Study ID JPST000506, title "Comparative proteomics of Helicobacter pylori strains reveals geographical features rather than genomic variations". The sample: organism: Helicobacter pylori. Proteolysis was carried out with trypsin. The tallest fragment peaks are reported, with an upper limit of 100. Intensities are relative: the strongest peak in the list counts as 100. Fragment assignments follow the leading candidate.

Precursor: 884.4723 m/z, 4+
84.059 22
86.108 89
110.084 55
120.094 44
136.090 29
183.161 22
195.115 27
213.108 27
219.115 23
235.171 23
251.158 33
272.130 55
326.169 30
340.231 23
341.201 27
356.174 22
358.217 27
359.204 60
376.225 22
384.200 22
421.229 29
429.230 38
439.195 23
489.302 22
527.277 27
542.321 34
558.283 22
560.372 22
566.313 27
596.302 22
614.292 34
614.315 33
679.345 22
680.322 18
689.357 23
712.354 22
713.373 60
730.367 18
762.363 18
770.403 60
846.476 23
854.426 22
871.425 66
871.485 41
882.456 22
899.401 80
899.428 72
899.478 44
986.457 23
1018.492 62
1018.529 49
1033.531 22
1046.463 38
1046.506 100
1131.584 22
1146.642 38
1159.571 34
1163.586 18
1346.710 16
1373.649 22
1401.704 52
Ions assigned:
  376.225 y3 +QTK
  489.302 y4 +I
  1033.531 y10
  1146.642 y11 +I
  1346.710 y13 +SI
  527.277 b4
  614.315 b5 +S
  713.373 b6 +V
  770.403 b7 +G
  899.428 b8 +E
  1046.506 b9 +F
  1159.571 b10 +I
  1401.704 b12 +IE
  730.367 b18^3+
  358.217 y3-18
  359.204 y3-17
  542.321 y5-18
  596.302 b5-18
  1131.584 a10
  429.230 int. SIID
Rank 1: RC(cam)PISVGEFIIEWIHITHSIIDSSALAIQTK (probable)
Mods: carbamidomethylation on C2; Calculated mass: 3533.8705 Da; Cleavages seen: 13 of 30; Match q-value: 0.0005; From protein: Ribonuclease J (rnj, P56185); Residues: 258-288; Order taken from the database: R1-I4, I11-E12, W13-H18, S19-I20, D22-A27, Q29-K31